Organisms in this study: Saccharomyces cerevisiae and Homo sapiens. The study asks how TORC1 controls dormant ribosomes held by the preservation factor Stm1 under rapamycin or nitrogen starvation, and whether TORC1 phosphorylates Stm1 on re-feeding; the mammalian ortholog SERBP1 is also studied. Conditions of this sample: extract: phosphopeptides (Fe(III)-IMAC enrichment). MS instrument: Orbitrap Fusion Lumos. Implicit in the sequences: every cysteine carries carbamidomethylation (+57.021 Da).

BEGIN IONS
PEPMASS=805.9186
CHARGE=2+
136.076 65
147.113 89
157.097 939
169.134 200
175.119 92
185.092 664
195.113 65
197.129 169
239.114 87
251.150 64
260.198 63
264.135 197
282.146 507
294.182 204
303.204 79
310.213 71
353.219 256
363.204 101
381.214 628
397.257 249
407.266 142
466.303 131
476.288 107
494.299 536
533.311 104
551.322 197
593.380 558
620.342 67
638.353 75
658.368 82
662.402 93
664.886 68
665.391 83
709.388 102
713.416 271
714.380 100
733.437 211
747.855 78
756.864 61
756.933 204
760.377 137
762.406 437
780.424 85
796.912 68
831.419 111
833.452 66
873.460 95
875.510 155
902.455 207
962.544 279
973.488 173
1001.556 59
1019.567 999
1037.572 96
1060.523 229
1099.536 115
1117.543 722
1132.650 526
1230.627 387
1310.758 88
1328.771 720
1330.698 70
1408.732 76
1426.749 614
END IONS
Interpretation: SPPVLGSAAAS[Phospho]PVHLK [firm]
Theoretical neutral mass: 1609.8229 Da
Precursor error: -0.2 ppm
Cleavages seen: 14 of 15
Observed mass: 1609.823 Da
Order not shown by the fragments: P12-V13
Identified fragments: 147.113 [y1 +K], 260.198 [y2 +L], 397.257 [y3 +H], 593.380 [y5 +PV], 760.377 [y6 +S[Phospho]], 831.419 [y7 +A], 902.455 [y8 +A], 973.488 [y9 +A], 1060.523 [y10 +S], 1117.543 [y11 +G], 1230.627 [y12 +L], 1426.749 [y14 +PV], 762.406 [y15++ +P], 185.092 [b2 +SP], 282.146 [b3 +P], 381.214 [b4 +V], 494.299 [b5 +L], 551.322 [b6 +G], 638.353 [b7 +S], 709.388 [b8 +A], 780.424 [b9 +A], 662.402 [y6-H3PO4], 733.437 [y7-H3PO4], 875.510 [y9-H3PO4], 962.544 [y10-H3PO4], 1019.567 [y11-H3PO4], 1099.536 [y11-H2O], 1132.650 [y12-H3PO4], 1328.771 [y14-H3PO4], 1408.732 [y14-H2O], 664.886 [y14-H3PO4++], 713.416 [y15-H3PO4++], 264.135 [b3-H2O], 363.204 [b4-H2O], 476.288 [b5-H2O], 533.311 [b6-H2O], 620.342 [b7-H2O], 833.452 [b10-H2O], 157.097 [a2], 353.219 [a4], 466.303 [a5], 756.933 [precursor-H3PO4++], 796.912 [precursor-H2O++], 169.134 [internal PV-CO], 195.113 [internal PP], 197.129 [internal PV], 251.150 [internal HL], 294.182 [internal PPV], 310.213 [internal PVL], 407.266 [internal PPVL], 665.391 [y14-H3PO4++ M+1]